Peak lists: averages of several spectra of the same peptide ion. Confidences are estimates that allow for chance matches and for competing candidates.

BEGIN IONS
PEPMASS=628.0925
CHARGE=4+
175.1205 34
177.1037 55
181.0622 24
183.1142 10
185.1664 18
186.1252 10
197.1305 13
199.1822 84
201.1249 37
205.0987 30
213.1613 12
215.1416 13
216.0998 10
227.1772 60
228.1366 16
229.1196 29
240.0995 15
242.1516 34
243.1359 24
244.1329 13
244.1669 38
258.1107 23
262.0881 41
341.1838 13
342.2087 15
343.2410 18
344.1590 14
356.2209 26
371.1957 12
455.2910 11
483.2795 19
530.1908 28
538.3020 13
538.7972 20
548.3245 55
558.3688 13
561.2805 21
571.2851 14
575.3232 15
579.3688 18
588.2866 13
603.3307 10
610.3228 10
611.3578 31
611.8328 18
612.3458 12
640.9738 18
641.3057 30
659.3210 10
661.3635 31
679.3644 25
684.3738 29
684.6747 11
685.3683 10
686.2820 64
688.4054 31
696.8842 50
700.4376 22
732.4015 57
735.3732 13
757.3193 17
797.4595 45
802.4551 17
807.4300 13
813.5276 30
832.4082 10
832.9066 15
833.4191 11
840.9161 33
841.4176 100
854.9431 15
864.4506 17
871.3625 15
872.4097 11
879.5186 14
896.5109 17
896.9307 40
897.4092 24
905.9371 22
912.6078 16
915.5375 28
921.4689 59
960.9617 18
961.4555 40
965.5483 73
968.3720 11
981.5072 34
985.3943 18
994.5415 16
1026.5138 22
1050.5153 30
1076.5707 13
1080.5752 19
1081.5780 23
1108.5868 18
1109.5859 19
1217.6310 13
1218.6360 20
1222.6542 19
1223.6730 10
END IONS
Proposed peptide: IFKGEILGGMAAVEQPEKPAAQPK
Match confidence: 90%
Close rivals: none
Molecular formula: C113H185N29O33S
Calculated mass: 2508.3410 Da
Share of listed intensity explained: 24%
Protein match: Small ribosomal subunit protein uS3 (rpsC, P0A7V3)
Protein positions: 202-225
Organism: Escherichia coli
Order not fixed by the main ion series: I1-E5, E14-Q15, P16-K18, P19-Q22, P23-K24
Identified fragments: y9 at 965.55 | y14^2 at 732.40 | y13^2 at 696.88 | y2 at 244.17 | int. AAV at 242.15 | y6 at 611.36 | b6 at 688.41 | y12^2 at 661.36 | b9 at 915.54 | int. EIL at 356.22 | y10-NH3^2 at 538.80 | y9^2 at 483.28 | y11 at 1222.65 | y11^2 at 611.83 | int. LGG at 228.14 | y17^2 at 854.94 | b5 at 575.32 | y10-NH3 at 1076.57 | y10-H2O^2 at 538.30 | int. AAVE at 371.20 | b3-H2O^2 at 186.13 | y11 M+1 at 1223.67

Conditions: The biological source of the sample is Escherichia coli. Fragmentation by HCD.